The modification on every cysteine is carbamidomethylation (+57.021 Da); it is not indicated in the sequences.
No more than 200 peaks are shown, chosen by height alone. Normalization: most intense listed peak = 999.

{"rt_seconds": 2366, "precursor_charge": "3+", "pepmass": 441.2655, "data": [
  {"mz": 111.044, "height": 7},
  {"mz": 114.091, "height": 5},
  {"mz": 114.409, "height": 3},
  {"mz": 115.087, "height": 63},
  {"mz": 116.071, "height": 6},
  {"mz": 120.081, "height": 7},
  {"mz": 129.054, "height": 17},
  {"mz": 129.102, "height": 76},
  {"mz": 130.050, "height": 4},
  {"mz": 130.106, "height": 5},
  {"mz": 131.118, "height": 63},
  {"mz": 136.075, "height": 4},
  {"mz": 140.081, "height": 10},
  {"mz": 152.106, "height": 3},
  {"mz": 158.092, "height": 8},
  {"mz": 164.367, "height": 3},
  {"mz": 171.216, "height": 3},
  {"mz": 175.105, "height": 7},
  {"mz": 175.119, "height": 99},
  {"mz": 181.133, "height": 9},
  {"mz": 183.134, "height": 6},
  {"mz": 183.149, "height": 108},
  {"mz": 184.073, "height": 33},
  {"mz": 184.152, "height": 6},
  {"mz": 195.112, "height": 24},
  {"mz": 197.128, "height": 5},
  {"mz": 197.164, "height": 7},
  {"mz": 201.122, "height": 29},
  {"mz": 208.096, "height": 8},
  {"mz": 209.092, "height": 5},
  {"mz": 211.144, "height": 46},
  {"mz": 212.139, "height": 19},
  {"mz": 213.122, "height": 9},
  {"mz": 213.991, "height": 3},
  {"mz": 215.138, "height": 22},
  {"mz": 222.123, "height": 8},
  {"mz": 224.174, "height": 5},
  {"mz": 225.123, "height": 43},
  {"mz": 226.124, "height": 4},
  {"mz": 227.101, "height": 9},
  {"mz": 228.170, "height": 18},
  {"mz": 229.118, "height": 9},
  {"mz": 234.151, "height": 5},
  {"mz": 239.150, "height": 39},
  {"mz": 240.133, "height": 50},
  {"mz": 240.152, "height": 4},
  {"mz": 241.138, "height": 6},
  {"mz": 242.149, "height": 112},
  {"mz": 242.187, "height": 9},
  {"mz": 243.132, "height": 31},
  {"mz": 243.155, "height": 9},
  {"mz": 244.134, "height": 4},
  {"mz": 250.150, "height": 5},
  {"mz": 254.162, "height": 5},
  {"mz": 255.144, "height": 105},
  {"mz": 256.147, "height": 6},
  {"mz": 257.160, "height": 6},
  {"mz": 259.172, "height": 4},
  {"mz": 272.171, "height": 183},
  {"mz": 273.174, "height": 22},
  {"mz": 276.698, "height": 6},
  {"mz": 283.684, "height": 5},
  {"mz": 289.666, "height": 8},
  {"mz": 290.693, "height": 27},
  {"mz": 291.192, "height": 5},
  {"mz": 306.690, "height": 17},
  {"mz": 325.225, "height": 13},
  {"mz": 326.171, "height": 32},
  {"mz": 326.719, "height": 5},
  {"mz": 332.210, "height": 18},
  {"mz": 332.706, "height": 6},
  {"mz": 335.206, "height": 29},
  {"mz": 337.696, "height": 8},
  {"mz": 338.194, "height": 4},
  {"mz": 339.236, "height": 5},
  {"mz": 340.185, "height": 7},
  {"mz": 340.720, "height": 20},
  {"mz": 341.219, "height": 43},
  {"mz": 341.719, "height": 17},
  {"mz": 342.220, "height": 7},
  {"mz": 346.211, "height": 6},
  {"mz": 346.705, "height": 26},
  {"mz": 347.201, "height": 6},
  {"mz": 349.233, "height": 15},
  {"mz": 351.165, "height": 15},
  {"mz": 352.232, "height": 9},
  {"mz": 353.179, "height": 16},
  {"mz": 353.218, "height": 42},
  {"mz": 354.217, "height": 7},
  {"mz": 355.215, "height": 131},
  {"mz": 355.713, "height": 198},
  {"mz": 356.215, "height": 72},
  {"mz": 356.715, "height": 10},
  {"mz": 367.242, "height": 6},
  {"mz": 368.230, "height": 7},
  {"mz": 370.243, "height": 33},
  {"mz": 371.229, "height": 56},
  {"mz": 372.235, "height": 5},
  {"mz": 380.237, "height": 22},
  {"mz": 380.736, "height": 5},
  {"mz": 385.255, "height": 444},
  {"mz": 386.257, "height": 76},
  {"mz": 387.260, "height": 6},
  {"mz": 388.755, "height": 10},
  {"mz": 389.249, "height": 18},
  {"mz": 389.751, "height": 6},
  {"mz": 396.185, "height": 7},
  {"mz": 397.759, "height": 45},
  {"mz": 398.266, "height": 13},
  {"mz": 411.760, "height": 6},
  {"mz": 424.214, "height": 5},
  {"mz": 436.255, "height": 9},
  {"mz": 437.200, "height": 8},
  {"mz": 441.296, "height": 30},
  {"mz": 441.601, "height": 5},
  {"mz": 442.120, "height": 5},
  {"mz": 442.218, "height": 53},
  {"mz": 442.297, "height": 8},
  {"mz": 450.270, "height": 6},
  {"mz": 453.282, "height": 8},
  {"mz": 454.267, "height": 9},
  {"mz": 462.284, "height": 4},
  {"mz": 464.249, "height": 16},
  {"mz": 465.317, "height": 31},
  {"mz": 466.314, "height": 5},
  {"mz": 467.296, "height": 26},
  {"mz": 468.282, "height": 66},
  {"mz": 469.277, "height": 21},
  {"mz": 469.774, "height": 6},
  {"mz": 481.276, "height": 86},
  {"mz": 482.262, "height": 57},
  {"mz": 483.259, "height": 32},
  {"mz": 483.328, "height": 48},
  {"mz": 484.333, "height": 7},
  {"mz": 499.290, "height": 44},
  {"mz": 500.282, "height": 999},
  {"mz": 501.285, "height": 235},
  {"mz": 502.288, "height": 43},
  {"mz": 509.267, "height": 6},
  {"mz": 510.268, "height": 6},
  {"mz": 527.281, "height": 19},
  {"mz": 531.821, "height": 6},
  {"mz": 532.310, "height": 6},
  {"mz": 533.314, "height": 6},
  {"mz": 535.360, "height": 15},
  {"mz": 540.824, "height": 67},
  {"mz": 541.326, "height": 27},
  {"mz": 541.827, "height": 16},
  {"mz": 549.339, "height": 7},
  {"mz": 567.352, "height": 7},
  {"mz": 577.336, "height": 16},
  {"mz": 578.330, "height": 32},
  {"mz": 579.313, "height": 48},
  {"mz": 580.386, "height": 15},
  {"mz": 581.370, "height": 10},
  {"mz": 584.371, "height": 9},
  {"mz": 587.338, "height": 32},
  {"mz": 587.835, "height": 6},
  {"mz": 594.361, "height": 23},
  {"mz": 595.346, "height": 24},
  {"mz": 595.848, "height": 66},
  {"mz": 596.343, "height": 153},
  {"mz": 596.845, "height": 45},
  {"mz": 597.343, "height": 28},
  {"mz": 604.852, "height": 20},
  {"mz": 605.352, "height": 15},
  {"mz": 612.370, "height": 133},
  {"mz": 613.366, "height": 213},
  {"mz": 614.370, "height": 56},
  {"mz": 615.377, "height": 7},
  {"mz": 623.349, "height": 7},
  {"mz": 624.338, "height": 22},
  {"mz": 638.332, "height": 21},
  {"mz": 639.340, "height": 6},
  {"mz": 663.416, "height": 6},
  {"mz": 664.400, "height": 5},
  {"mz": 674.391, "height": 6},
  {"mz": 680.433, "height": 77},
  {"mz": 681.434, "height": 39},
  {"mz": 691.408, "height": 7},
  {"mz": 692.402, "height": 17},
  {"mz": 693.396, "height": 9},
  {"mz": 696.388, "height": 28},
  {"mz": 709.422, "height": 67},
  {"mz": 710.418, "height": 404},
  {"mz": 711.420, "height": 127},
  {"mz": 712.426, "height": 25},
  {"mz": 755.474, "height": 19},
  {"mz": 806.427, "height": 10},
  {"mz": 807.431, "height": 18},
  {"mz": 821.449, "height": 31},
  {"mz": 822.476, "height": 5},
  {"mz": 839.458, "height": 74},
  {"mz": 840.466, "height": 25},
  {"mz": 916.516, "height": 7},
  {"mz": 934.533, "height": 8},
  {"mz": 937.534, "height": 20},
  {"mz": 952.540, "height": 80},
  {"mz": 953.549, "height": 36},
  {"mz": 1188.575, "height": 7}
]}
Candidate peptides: {"LQKLEPIDLPR": "99%"}
PTMs: none; Chemical formula: C60H104N16O17; Precursor mass error: -1.4 ppm; Matched intensity: 74%; Protein match: Factor associated with metabolism and energy (CCDC198, Q9NVL8); Position in protein: 101-111; Species: Homo sapiens; Measured neutral mass: 1320.775 Da; Order not fixed by the main ion series: none
Identified fragments:
- 158.09: y1-NH3
- 175.12: y1
- 183.15: int PI-CO
- 184.15: int PI-CO iso1
- 201.12: int ID-CO
- 209.09: int EP-H2O
- 211.14: int PI
- 215.14: int LE-CO
- 225.12: b2-NH3
- 226.12: b2-NH3 iso1
- 227.10: int EP
- 229.12: int ID
- 242.15: b2
- 242.19: int KL
- 243.13: int LE
- 243.16: b2 iso1
- 244.13: int LE iso1
- 254.16: y2-H2O
- 255.14: y2-NH3
- 256.15: y2-NH3 iso1
- 257.16: int QK
- 272.17: y2
- 273.17: y2 iso1
- 306.69: b5++
- 326.17: int PID
- 340.19: int LEP
- 346.21: b6-H2O++
- 346.71: b6-NH3++
- 347.20: y6-NH3++
- 352.23: b3-H2O
- 353.22: b3-NH3
- 354.22: b3-NH3 iso1
- 355.22: b6++
- 355.71: y6++
- 356.22: y6++ iso1
- 356.72: y6++ iso2
- 367.24: y3-H2O
- 368.23: y3-NH3
- 370.24: b3
- 371.23: int KLE
- 372.24: int KLE iso1
- 385.26: y3
- 386.26: y3 iso1
- 387.26: y3 iso2
- 411.76: b7++
- 465.32: b4-H2O
- 468.28: int KLEP
- 483.26: y4-NH3
- 483.33: b4
- 484.33: b4 iso1
- 500.28: y4
- 501.29: y4 iso1
- 502.29: y4 iso2
- 531.82: y9-H2O++
- 532.31: y9-NH3++
- 540.82: y9++
- 541.33: y9++ iso1
- 541.83: y9++ iso2
- 594.36: b5-H2O
- 595.35: b5-NH3
- 595.85: y10-H2O++
- 596.34: y5-NH3
- 597.34: y5-NH3 iso1
- 604.85: y10++
- 605.35: y10++ iso1
- 612.37: b5
- 613.37: y5
- 614.37: y5 iso1
- 615.38: y5 iso2
- 691.41: b6-H2O
- 692.40: b6-NH3
- 693.40: y6-NH3
- 709.42: b6
- 710.42: y6
- 711.42: y6 iso1
- 712.43: y6 iso2
- 821.45: y7-H2O
- 839.46: y7
- 840.47: y7 iso1
- 934.53: y8-H2O
- 937.53: b8
- 952.54: y8
- 953.55: y8 iso1

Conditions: Organism(s): Homo sapiens. Digestion: trypsin. Frag. method: HCD.